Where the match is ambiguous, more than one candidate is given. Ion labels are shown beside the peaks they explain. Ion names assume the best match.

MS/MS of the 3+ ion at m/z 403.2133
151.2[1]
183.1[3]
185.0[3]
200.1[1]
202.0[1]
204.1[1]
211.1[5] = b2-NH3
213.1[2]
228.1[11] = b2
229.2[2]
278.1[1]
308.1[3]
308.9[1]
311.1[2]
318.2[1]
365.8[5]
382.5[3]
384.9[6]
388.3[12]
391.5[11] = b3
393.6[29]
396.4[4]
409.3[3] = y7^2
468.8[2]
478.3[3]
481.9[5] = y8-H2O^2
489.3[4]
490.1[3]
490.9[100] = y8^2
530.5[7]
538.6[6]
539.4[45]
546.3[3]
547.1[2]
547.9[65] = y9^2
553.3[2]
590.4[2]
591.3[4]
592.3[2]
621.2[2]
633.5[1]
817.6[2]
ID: LNYSDHDVIK(+4)
ID confidence: 0.99
Competing matches: none
Calculated monoisotopic mass: 1206.6183 Da; Explained intensity: 53%; Cleavages seen: 3 of 9; Precursor neutral mass: 1206.618 Da

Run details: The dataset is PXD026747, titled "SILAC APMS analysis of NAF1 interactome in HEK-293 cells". Sample organism: Homo sapiens. The protein sample was treated with trypsin for digestion. Tandem mass spectra were obtained on LTQ Orbitrap Elite. Fragments were measured at unit resolution, so match them within 0.5 m/z.